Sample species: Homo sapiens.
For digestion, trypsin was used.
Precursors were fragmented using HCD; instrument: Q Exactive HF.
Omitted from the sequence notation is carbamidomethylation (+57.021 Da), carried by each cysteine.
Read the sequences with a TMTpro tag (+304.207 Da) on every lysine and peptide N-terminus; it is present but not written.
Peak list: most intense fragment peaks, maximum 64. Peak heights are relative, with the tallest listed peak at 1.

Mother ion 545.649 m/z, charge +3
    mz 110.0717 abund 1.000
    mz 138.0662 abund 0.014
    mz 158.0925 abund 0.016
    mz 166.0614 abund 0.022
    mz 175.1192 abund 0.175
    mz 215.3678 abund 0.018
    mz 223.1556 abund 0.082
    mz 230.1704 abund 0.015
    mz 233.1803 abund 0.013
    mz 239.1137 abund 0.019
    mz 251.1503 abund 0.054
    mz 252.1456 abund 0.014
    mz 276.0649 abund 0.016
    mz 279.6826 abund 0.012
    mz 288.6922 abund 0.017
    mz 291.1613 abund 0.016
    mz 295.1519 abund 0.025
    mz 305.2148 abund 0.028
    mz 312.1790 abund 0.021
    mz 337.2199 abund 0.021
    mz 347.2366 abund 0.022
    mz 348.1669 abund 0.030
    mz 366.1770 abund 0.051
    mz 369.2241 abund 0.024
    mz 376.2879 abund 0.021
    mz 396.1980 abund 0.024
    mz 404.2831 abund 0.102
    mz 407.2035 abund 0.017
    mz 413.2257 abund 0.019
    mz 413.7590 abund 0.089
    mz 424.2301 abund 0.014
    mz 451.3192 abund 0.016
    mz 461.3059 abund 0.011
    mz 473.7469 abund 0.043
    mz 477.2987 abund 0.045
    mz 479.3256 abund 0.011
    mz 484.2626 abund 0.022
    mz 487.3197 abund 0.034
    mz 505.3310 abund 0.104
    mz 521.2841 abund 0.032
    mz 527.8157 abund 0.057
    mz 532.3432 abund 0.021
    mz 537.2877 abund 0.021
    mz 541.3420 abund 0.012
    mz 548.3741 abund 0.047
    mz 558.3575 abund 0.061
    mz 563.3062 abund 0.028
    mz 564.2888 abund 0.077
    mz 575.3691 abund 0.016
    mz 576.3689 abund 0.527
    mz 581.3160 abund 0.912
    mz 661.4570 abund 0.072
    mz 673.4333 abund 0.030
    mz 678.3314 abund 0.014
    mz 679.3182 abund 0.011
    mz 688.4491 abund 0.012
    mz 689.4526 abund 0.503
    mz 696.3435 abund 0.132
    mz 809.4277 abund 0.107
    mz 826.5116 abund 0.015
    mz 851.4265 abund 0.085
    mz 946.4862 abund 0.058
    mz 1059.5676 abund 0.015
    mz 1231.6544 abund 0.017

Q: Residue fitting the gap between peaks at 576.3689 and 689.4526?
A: The spacing comes out at 113.0837. That corresponds to leucine or isoleucine (L/I), residue mass 113.0841.

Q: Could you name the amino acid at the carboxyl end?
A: Residue: arginine (R).

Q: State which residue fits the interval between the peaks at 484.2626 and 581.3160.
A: Spacing 97.0534 -> proline (P), residue mass 97.0528.

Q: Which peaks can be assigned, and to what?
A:
175.1192 → y(1) +R
312.1790 → y(2) +H
413.2257 → y(3) +T
484.2626 → y(4) +A
581.3160 → y(5) +P
291.1613 → y(5)^2+
696.3435 → y(6) +D
809.4277 → y(7) +I
946.4862 → y(8) +H
473.7469 → y(8)^2+
1059.5676 → y(9) +I
1231.6544 → y(11) +TA
404.2831 → b(1) +V
505.3310 → b(2) +T
576.3689 → b(3) +A
689.4526 → b(4) +I
826.5116 → b(5) +H
413.7590 → b(5)^2+
527.8157 → b(7)^2+ +ID
158.0925 → y(1)-NH3
295.1519 → y(2)-NH3
396.1980 → y(3)-NH3
563.3062 → y(5)-H2O
564.2888 → y(5)-NH3
678.3314 → y(6)-H2O
679.3182 → y(6)-NH3
521.2841 → y(9)-H2O^2+
487.3197 → b(2)-H2O
558.3575 → b(3)-H2O
376.2879 → a(1)
548.3741 → a(3)
661.4570 → a(4)
223.1556 → internal IH-CO
239.1137 → internal TH
251.1503 → internal IH
366.1770 → internal HID
407.2035 → internal PATH
110.0717 → immonium H
305.2148 → tag ion

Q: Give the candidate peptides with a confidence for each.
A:
* VTAIHIDPATHR 99%

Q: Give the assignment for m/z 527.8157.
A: m/z 527.8157 = b(7)^2+; the first 7 residues (VTAIHID), charge 2+.

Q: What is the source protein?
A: Fatty acid synthase (FASN, P49327), residues 1052 to 1063.

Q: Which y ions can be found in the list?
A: y1, y2, y3, y4, y5, y6, y7, y8, y9 and y11.